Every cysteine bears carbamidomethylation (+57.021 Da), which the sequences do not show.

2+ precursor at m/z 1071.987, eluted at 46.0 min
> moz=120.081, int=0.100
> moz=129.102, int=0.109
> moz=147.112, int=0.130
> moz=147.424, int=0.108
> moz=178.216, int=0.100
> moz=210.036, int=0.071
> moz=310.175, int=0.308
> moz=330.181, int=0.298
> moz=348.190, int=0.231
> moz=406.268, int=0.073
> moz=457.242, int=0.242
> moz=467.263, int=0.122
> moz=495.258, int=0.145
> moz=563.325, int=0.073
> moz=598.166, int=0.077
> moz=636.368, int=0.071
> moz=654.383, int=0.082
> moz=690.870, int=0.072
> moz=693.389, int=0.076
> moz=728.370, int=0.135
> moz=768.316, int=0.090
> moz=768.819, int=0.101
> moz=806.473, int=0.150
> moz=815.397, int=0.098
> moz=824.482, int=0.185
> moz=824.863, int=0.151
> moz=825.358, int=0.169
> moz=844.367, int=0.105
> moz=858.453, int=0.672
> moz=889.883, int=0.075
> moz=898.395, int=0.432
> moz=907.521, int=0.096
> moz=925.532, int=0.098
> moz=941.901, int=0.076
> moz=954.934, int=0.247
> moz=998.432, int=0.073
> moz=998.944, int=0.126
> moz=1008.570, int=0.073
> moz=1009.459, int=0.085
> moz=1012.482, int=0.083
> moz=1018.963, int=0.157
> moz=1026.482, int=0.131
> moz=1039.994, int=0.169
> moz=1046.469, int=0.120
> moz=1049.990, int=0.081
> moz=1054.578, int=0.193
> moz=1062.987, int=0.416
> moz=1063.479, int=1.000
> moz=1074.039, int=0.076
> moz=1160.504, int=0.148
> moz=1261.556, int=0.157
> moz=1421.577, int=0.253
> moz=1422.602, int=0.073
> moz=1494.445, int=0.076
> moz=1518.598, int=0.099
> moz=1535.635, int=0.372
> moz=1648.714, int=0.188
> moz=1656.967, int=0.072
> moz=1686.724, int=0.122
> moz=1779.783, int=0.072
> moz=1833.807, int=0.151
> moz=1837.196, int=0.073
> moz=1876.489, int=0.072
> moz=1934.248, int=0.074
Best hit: FSLFLNCTNCASRDFYK, probability 99%
Theoretical neutral mass: 2141.9663 Da
Matched intensity: 62%
Backbone bonds with an ion: 13 of 16
Stretches of unproven order: F1-S2, C10-A11, R13-D14
Labelled peaks: 120.081 -> F immonium, 129.102 -> y1-H2O, 147.112 -> y1, 310.175 -> y2, 330.181 -> b3-H2O, 348.190 -> b3, 457.242 -> y3, 467.263 -> a4, 495.258 -> b4, 728.370 -> y5, 768.316 -> y12++, 768.819 -> y12++ M+1, 815.397 -> y6, 824.863 -> y13++, 825.358 -> y13++ M+1, 889.883 -> y14-NH3++, 898.395 -> y14++, 954.934 -> y15++, 998.944 -> b16++, 1046.469 -> y8, 1062.987 -> prec-H2O++, 1063.479 -> prec-NH3++, 1160.504 -> y9, 1261.556 -> y10, 1421.577 -> y11, 1518.598 -> y12-NH3, 1535.635 -> y12, 1648.714 -> y13, 1686.724 -> b14, 1833.807 -> b15

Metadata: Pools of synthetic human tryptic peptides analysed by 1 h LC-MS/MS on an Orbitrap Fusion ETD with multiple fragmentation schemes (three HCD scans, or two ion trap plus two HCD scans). Fragmentation used: HCD. Sample: chemically synthesised peptides.